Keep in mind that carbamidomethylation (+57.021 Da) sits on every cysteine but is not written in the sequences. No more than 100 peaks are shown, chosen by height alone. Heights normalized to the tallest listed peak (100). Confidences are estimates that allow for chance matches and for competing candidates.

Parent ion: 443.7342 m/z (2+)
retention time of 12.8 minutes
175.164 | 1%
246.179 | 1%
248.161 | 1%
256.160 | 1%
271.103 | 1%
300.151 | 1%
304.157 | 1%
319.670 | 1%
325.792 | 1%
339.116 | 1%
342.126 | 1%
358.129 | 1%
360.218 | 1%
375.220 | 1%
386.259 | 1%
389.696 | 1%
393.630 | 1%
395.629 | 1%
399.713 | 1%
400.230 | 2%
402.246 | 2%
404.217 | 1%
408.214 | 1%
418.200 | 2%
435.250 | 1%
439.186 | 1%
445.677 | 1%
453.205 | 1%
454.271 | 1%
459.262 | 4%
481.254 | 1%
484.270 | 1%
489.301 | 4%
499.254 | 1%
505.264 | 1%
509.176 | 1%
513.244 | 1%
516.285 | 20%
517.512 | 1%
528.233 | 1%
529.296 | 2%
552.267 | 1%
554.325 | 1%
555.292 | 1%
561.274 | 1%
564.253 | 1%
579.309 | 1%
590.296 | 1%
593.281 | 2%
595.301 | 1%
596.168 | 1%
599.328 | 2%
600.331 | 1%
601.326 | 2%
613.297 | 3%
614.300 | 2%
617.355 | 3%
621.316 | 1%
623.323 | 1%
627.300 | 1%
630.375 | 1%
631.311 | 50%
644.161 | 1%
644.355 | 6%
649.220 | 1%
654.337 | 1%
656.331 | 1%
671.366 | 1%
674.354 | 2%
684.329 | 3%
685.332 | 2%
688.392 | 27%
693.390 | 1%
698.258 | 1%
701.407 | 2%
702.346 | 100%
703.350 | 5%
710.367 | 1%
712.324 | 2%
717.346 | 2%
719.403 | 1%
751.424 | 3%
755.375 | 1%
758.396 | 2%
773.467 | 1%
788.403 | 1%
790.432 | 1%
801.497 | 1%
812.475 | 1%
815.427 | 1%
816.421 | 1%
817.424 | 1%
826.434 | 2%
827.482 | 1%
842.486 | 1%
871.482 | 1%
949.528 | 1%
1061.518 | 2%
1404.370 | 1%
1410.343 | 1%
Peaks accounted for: 402.246 (y4); 459.262 (y5); 516.285 (y6); 631.311 (y7); 702.346 (y8); 815.427 (y9); 408.214 (y9++); 256.160 (b3); 499.254 (y6-NH3); 613.297 (y7-H2O); 684.329 (y8-H2O); 300.151 (int(LAD)); 614.300 (y7-H2O iso1); 685.332 (y8-H2O iso1); 703.350 (y8 iso1)
Shortlist:
1) ALADGGGLGR - 99%
Modified residues: none
Mass error: -14.6 ppm
Explained intensity: 60%
Bond coverage: 6 of 9
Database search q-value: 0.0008
Organism: Periconia digitata
Neutral mass: 885.454 Da

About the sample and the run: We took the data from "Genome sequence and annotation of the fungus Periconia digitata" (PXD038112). Species sampled: Periconia digitata. The proteins had been digested by trypsin. Instrument for these spectra: timsTOF Pro.